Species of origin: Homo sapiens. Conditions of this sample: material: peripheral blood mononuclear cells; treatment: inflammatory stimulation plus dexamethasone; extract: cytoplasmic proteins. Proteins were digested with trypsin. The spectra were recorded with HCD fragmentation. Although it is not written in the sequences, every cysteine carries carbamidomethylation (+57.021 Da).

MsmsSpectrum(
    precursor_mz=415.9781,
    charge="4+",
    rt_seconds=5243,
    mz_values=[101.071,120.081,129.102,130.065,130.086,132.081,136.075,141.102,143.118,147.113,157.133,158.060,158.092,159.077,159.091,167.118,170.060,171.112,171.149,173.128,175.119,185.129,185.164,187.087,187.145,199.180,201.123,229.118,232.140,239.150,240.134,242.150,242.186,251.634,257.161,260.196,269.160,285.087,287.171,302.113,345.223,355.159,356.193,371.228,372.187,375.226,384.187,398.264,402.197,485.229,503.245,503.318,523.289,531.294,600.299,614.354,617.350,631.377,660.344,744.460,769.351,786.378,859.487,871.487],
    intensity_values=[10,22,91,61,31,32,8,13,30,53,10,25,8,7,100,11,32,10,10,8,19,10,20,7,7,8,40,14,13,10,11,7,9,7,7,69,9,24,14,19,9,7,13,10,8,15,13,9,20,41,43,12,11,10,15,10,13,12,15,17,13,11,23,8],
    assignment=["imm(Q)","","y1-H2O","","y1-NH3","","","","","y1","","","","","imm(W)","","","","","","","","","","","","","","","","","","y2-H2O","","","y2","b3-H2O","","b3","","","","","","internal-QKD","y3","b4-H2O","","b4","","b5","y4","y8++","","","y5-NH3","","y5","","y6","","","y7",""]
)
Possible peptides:
- KSADTLWDIQKDLK	99%
Calculated monoisotopic mass: 1659.8832 Da
Precursor mass error: +0.1 ppm
Protein: L-lactate dehydrogenase B chain (LDHB, P07195)
Order not shown by the fragments: K1-A3